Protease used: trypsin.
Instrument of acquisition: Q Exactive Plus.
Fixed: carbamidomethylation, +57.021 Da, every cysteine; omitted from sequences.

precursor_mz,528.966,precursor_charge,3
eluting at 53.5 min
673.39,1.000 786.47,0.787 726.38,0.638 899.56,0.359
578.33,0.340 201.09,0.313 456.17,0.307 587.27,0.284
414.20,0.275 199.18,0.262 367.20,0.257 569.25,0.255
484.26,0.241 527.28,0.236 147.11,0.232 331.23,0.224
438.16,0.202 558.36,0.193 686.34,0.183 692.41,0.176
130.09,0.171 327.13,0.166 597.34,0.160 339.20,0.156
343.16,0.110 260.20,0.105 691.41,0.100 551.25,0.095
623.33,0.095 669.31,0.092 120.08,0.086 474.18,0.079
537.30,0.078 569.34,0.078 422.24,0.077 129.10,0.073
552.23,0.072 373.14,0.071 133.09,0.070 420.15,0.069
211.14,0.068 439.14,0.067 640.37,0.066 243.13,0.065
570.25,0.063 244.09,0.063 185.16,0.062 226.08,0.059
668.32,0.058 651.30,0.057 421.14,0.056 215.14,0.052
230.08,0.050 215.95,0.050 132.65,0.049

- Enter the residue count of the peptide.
  The peptide has 14 residues.

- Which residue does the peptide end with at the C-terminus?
  Lysine, symbol K.

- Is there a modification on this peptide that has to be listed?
  No reportable modification.

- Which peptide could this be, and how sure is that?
  ENETLVLLDNLAIK
Estimated probability: 0.99

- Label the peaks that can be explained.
  129.10: y1-H2O, 130.09: y1-NH3, 147.11: y1, 215.14: internal TL, 226.08: b2-H2O, 230.08: internal DN, 244.09: b2, 260.20: y2, 331.23: y3, 343.16: internal LDN, 373.14: b3, 414.20: internal DNLA, 456.17: b4-H2O, 474.18: b4, 558.36: y5, 569.25: b5-H2O, 587.27: b5, 668.32: b6-H2O, 669.31: b6-NH3, 673.39: y6, 686.34: b6, 786.47: y7, 899.56: y8